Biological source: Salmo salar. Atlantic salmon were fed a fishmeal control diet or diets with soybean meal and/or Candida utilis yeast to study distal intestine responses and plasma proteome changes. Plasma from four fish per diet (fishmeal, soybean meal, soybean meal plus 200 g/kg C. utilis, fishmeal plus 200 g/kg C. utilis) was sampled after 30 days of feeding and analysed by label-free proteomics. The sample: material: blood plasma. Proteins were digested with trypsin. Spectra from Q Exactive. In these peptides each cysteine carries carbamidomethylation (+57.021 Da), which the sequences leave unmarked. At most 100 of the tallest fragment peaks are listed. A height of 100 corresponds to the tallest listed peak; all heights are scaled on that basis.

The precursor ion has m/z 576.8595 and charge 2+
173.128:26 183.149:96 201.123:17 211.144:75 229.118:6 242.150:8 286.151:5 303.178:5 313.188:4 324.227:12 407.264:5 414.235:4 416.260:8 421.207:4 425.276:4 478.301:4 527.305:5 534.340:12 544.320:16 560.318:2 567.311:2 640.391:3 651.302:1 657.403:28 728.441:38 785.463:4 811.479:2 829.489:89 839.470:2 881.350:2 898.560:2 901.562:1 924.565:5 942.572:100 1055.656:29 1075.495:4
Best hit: PILDKILANR
Assignment confidence: low
Alternative assignments: none
Ions assigned:
  829.489 y7
  942.572 y8
  1055.656 y9
  211.144 b2
  324.227 b3
  811.479 y7-H2O
  924.565 y8-H2O
  183.149 a2
  201.123 internal-LD-CO
  229.118 internal-LD